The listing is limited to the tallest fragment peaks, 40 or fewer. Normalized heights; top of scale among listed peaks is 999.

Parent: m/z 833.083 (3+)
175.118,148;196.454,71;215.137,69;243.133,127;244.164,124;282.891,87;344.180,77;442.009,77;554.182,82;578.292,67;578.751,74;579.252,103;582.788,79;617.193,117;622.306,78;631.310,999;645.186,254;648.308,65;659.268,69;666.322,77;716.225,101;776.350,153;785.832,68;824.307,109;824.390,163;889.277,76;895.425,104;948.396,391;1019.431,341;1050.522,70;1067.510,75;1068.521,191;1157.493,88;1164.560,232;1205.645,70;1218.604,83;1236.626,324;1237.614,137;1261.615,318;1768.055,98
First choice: KPTGSTSPPAGSPAPPTAASASTATMR
How sure: probable
PTMs: none
Chemical formula: C104H173N31O38S
Explained intensity: 50%
Bonds covered: 8 of 26
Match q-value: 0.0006
Source protein: Tuberin (TSC2, A0A671TKA1)
Location: 664-690
Order not fixed by the main ion series: K1-S12, P13-A14, T17-A18, S20-A21, S22-M26
Annotated peaks: {"y1": 175.12, "y12++": 582.79, "y13-H2O++": 622.31, "y13++": 631.31, "y6-H2O": 648.31, "y6": 666.32, "y8": 824.39, "y9": 895.43, "b12-H2O": 1050.52, "y11": 1067.51, "b12": 1068.52, "y12": 1164.56, "b14-H2O": 1218.60, "b14": 1236.63, "y13": 1261.62}

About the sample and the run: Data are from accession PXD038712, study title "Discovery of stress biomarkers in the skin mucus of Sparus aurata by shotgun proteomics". The sample comes from Sparus aurata. Experimental condition: material: skin mucus; treatment: hypoxia. Digestion enzyme: trypsin. Acquisition instrument: Q Exactive.